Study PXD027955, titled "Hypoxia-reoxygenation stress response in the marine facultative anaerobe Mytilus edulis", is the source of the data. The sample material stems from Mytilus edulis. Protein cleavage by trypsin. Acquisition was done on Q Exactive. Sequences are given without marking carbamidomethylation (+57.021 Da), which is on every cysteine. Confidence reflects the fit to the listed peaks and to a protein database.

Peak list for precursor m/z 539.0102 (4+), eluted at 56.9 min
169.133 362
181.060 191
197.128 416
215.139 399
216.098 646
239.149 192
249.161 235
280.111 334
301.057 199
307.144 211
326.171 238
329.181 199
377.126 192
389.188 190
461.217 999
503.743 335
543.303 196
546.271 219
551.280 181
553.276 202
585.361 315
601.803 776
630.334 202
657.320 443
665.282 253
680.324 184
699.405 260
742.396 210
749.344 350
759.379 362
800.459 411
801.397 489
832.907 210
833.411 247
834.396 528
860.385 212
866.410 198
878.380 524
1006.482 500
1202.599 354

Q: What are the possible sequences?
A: SQICFSVEPVKECKPGCK
ID confidence: 99%
Competing matches: -

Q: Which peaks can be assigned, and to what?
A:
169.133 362 internal PV-CO
181.060 191 unassigned
197.128 416 internal PV
215.139 399 unassigned
216.098 646 b2
239.149 192 unassigned
249.161 235 unassigned
280.111 334 unassigned
301.057 199 unassigned
307.144 211 y2
326.171 238 internal VEP
329.181 199 b3
377.126 192 unassigned
389.188 190 unassigned
461.217 999 y4
503.743 335 y8^2+
543.303 196 unassigned
546.271 219 internal KECK
551.280 181 unassigned
553.276 202 y9^2+
585.361 315 unassigned
601.803 776 y10^2+
630.334 202 unassigned
657.320 443 y11-H2O^2+
665.282 253 unassigned
680.324 184 unassigned
699.405 260 unassigned
742.396 210 internal PVKECK
749.344 350 y6
759.379 362 y13^2+
800.459 411 unassigned
801.397 489 unassigned
832.907 210 y14^2+
833.411 247 y14^2+ 13C
834.396 528 unassigned
860.385 212 y7-H2O
866.410 198 unassigned
878.380 524 y7
1006.482 500 y8
1202.599 354 y10

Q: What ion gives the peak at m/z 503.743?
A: The annotation at m/z 503.743 is y8^2+, which stands for the last 8 residues (KECKPGCK), charge 2+.

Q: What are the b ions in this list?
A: b2 and b3.

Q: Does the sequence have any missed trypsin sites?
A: The enzyme failed to cut after K11, giving a count of 1.